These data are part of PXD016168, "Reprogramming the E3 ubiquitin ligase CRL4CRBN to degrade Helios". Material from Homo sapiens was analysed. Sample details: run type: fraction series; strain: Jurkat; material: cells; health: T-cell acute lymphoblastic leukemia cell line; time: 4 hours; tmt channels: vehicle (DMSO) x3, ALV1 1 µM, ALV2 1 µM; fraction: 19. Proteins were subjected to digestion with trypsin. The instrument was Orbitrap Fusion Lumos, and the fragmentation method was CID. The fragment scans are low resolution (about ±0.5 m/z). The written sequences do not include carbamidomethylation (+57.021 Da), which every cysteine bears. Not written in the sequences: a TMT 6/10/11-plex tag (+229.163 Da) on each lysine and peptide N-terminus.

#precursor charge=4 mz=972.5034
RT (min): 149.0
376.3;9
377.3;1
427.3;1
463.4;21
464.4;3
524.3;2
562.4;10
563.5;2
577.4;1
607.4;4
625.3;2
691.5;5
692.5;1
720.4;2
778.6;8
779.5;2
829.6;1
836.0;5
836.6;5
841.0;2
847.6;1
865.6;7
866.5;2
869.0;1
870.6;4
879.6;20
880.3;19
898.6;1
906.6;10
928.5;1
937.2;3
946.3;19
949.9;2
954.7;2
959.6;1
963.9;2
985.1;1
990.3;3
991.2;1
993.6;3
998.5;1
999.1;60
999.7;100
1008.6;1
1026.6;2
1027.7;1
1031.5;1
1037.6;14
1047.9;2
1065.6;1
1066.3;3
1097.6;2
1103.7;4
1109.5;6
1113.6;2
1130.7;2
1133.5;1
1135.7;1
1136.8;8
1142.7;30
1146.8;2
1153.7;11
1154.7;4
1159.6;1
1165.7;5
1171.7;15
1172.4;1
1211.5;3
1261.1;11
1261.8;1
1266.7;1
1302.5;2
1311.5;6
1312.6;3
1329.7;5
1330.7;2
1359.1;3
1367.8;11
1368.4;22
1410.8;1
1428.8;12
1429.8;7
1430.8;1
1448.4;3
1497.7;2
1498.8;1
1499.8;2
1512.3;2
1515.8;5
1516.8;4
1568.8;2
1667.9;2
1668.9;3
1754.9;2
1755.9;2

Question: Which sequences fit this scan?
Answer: LPSNSLGFTATHNTSPAAPPTEVTICQSSEVSK - 99%

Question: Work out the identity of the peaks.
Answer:
y1 376.3
y1 isotope 377.3
y2 463.4
y2 isotope 464.4
y3 562.4
y3 isotope 563.5
y4 691.5
y4 isotope 692.5
y5 778.6
y5 isotope 779.5
b14 2+ 836.0
y6 865.6
y6 isotope 866.5
b15 2+ 879.6
y15 2+ 946.3
b17 2+ 963.9
y7 993.6
b18 2+ 999.1
y8 1153.7
y8 isotope 1154.7
b22 2+ 1211.5
b23 2+ 1261.1
y10 1367.8